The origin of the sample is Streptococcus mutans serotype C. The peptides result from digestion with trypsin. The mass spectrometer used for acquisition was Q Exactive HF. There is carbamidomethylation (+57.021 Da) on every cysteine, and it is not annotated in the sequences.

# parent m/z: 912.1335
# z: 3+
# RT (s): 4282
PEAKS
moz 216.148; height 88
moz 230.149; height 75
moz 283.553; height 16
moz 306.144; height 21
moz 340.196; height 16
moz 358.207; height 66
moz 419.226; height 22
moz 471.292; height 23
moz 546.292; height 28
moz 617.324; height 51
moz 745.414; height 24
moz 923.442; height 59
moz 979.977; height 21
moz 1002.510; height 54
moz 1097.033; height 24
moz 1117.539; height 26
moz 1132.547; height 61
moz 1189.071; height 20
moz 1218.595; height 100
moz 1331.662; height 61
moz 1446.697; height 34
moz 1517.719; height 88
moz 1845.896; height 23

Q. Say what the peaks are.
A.
546.292: y4
617.324: y5 +A
745.414: y6 +K
1002.510: y8 +QE
1117.539: y9 +D
1218.595: y10 +T
1331.662: y11 +L
1446.697: y12 +D
1517.719: y13 +A
1845.896: y16 +AEQ
923.442: y16(2+)
979.977: y17(2+) +L
1097.033: y19(2+) +AY
1132.547: y20(2+) +A
230.149: b2 +TK
358.207: b3 +Q
471.292: b4 +I
340.196: b3-18
306.144: int. AAY
419.226: int. IAAY

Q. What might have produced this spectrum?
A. {"TKQIAAYLAEQADLTDQEKAEIER": "99%"}